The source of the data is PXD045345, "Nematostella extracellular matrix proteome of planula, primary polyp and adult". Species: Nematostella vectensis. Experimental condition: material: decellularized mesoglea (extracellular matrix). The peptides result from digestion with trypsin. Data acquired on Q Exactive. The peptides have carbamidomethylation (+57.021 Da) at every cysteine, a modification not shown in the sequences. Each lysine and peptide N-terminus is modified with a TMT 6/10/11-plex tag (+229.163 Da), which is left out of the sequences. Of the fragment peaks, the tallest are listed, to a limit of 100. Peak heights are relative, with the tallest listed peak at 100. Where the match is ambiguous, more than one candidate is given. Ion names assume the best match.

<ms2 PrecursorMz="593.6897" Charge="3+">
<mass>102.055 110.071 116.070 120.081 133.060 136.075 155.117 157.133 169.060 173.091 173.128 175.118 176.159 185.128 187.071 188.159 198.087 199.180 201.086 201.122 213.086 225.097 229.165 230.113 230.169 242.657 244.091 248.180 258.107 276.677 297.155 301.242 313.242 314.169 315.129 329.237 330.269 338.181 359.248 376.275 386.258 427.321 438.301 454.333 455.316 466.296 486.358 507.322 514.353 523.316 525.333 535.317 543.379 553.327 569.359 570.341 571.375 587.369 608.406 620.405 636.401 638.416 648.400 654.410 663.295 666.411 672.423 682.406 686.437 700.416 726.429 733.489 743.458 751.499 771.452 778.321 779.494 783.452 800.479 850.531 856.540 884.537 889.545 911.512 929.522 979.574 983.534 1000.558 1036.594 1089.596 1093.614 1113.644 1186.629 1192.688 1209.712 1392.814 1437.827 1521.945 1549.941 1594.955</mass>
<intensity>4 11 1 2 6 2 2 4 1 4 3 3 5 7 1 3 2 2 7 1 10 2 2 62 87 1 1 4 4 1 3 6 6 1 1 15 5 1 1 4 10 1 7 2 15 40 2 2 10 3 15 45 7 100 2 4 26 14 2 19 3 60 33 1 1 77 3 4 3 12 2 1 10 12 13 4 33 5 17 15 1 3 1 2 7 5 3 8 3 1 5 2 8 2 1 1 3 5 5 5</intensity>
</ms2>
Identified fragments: 133.060 [y1 +N] | 230.113 [y2 +P] | 587.369 [y3 +K] | 686.437 [y4 +V] | 743.458 [y5 +G] | 800.479 [y6 +G] | 929.522 [y7 +E] | 1000.558 [y8 +A] | 1113.644 [y9 +I] | 329.237 [b1 +V] | 466.296 [b2 +H] | 553.327 [b3 +S] | 666.411 [b4 +I] | 779.494 [b5 +I] | 850.531 [b6 +A] | 979.574 [b7 +E] | 1036.594 [b8 +G] | 1093.614 [b9 +G] | 1192.688 [b10 +V] | 1549.941 [b11 +K] | 213.086 [y2-17] | 569.359 [y3-18] | 570.341 [y3-17] | 726.429 [y5-17] | 783.452 [y6-17] | 911.512 [y7-18] | 983.534 [y8-17] | 535.317 [b3-18] | 648.400 [b4-18] | 301.242 [a1] | 438.301 [a2] | 525.333 [a3] | 638.416 [a4] | 751.499 [a5] | 1521.945 [a11] | 157.133 [IA-28 internal] | 169.060 [EG-18 internal] | 173.091 [AE-28 internal] | 173.128 [SI-28 internal] | 185.128 [IA internal] | 187.071 [EG internal] | 201.086 [AE internal] | 201.122 [SI internal] | 225.097 [HS internal] | 244.091 [EGG internal] | 258.107 [AEG internal] | 314.169 [IAE internal] | 315.129 [AEGG internal] | 338.181 [HSI internal] | 427.321 [KP-28 internal] | 455.316 [KP internal] | 514.353 [GVK internal] | 571.375 [GGVK internal] | 102.055 [imm E] | 110.071 [imm H] | 230.169 [cleaved tag]
Assignment: VHSIIAEGGVKPN
Confidence: 99%
Elemental formula: C74[13C]8H137N19[15N]2O22
Calculated monoisotopic mass: 1778.0456 Da
Precursor error: +0.9 ppm
Matched intensity: 84%
Backbone bonds with an ion: 12 of 12
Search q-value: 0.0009
Precursor neutral mass: 1778.047 Da
Cleavage: one end was not made by the enzyme
Order not shown by the fragments: none